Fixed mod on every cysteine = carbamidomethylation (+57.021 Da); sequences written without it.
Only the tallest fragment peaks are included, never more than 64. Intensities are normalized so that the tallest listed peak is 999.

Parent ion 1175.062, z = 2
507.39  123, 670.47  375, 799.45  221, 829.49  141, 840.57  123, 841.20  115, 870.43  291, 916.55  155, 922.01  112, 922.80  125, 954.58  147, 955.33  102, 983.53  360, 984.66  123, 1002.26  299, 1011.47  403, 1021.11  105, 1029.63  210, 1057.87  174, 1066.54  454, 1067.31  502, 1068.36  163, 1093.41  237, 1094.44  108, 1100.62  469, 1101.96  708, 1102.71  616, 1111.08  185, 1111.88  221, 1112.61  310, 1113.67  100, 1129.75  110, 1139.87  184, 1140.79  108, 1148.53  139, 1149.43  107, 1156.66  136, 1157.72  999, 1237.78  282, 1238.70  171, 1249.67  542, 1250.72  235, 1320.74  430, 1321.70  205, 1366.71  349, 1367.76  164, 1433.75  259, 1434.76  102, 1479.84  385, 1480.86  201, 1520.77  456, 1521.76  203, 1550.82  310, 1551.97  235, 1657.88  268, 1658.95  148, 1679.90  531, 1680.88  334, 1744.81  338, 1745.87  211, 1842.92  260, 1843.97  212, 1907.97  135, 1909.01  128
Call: SQLLYSHSLAHELAEYCEAK (prob. 99%)
Molecular formula: C103H157N27O34S
Monoisotopic mass: 2348.1107 Da
Share of listed intensity explained: 69%
Cleavages seen: 14 of 19
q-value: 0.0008
Taxon: Saccharomyces cerevisiae
Neutral mass: 2348.109 Da
Residues whose order the peaks leave open: S1-L4, C17-E18, A19-K20
Labelled peaks: 507.39 (y4), 670.47 (y5), 799.45 (y6), 829.49 (b7), 840.57 (b15²⁺), 870.43 (y7), 916.55 (b8), 922.01 (b16²⁺), 954.58 (y16²⁺), 983.53 (y8), 984.66 (y8 13C), 1002.26 (b17²⁺ or y17-H2O²⁺), 1011.47 (y17²⁺ or b9-H2O), 1029.63 (b9), 1066.54 (b18²⁺), 1100.62 (b10), 1112.61 (y9), 1113.67 (y9 13C), 1237.78 (b11), 1238.70 (b11 13C), 1249.67 (y10), 1250.72 (y10 13C), 1320.74 (y11), 1321.70 (y11 13C), 1366.71 (b12), 1367.76 (b12 13C), 1433.75 (y12), 1434.76 (y12 13C), 1479.84 (b13), 1480.86 (b13 13C), 1520.77 (y13), 1521.76 (y13 13C), 1550.82 (b14), 1551.97 (b14 13C), 1657.88 (y14), 1658.95 (y14 13C), 1679.90 (b15), 1680.88 (b15 13C), 1744.81 (y15), 1745.87 (y15 13C), 1842.92 (b16), 1843.97 (b16 13C), 1907.97 (y16), 1909.01 (y16 13C)

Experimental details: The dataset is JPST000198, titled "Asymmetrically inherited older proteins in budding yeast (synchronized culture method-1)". The specimen is from Saccharomyces cerevisiae. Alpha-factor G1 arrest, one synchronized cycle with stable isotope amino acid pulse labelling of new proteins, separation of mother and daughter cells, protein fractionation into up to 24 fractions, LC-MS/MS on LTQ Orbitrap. The peptides result from digestion with trypsin. Acquired on LTQ Orbitrap. MS2 resolution: low (0.5 m/z tolerance).